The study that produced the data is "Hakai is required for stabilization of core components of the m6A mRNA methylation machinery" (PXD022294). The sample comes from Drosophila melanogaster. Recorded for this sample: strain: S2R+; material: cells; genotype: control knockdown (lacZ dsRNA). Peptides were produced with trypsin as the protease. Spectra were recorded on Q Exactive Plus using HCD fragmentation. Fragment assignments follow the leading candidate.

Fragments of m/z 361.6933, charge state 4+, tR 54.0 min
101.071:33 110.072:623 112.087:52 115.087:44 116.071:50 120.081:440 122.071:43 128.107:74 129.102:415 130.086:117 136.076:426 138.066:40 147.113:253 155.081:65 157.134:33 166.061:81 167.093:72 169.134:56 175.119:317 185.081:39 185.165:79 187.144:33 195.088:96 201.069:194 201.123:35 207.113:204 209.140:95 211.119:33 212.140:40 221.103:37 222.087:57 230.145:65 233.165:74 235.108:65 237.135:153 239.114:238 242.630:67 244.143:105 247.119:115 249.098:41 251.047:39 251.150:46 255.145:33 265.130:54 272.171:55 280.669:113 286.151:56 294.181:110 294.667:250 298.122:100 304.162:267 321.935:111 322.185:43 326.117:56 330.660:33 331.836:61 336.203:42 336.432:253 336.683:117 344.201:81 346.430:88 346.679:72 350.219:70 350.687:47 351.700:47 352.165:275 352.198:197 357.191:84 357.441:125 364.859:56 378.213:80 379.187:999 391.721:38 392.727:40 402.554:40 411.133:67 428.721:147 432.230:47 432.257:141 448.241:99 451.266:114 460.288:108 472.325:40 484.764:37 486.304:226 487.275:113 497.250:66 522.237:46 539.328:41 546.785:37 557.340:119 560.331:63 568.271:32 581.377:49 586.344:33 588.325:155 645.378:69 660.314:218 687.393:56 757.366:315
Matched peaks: y5^2 at 379.187 | imm. H at 110.072 | y1 at 175.119 | y5 at 757.366 | y2 at 304.162 | y10^4 at 336.432 | b5^2 at 294.667 | b2 at 239.114 | y4 at 660.314 | b3 at 352.198 | b5 at 588.325 | VH internal at 237.135 | y6^2 at 428.721 | y3 at 432.257 | prec-NH3^4 at 357.441 | y10^4+i at 336.683 | b4 at 451.266 | HIVH internal at 487.275 | PC[+125.0477]-CO internal at 298.122 | y10^3 at 448.241 | VH-CO internal at 209.140 | prec-H2O^4 at 357.191 | b6^2 at 344.201 | HIV internal at 350.219 | y7^2 at 497.250 | a5 at 560.331 | y7^3 at 331.836 | b6 at 687.393 | PC[+125.0477] internal at 326.117 | y6^3 at 286.151 | y8^3 at 364.859 | imm. R-NH3 at 112.087 | HI internal at 251.150 | VHV internal at 336.203 | y9^3 at 402.554 | b7^2 at 392.727 | y8^2 at 546.785 | b2-H2O at 221.103 | a2 at 211.119 | y4^2 at 330.660
Suggested sequence: THIVHVPC[+125.0477]KER (99%)
Formula: C63H102N20O17S | Explained intensity: 52% | Bond coverage: 10 of 10 | Protein match: Drosophila dodeca-satellite protein 1 (Dp1, Q9U982) | Neutral mass: 1442.744 Da | Stretches of unproven order: none